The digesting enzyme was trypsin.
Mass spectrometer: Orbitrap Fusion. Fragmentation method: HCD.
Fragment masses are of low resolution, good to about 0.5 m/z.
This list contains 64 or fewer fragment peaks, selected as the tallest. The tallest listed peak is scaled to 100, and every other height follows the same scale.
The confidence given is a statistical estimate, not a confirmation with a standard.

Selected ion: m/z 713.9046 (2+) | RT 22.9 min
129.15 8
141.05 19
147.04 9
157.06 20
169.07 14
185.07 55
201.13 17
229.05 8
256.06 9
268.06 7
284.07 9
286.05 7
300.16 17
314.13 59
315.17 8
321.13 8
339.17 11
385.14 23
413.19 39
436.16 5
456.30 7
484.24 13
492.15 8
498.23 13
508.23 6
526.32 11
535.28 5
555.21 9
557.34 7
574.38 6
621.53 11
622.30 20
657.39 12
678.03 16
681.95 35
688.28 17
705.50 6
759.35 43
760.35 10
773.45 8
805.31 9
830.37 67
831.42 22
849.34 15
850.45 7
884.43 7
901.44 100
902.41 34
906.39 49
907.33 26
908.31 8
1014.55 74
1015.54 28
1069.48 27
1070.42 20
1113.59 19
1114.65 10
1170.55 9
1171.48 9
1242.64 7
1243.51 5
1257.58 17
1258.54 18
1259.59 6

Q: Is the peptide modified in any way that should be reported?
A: None to report.

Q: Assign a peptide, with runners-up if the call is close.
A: LAEVLAAANARAEK
Probability: 99%

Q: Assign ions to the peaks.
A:
y1-H2O 129.15
y1 147.04
a2 157.06
b2 185.07
a3 286.05
b3 314.13
a4 385.14
b4 413.19
a5 498.23
b5-H2O 508.23
b5 526.32
y5 574.38
y12++ 622.30
y13++ 657.39
y6 688.28
y7 759.35
y7 isotope 760.35
y8 830.37
y8 isotope 831.42
y9-NH3 884.43
y9 901.44
y9 isotope 902.41
b10-H2O 906.39
b10-H2O isotope 907.33
y10 1014.55
y10 isotope 1015.54
y11 1113.59
y11 isotope 1114.65
y12 1242.64
y12 isotope 1243.51

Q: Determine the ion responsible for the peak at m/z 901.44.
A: Identity of m/z 901.44: y9 - the last 9 residues (AAANARAEK), charge 1+.

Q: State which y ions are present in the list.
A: y1, y5, y6, y7, y8, y9, y10, y11, y12 and y13.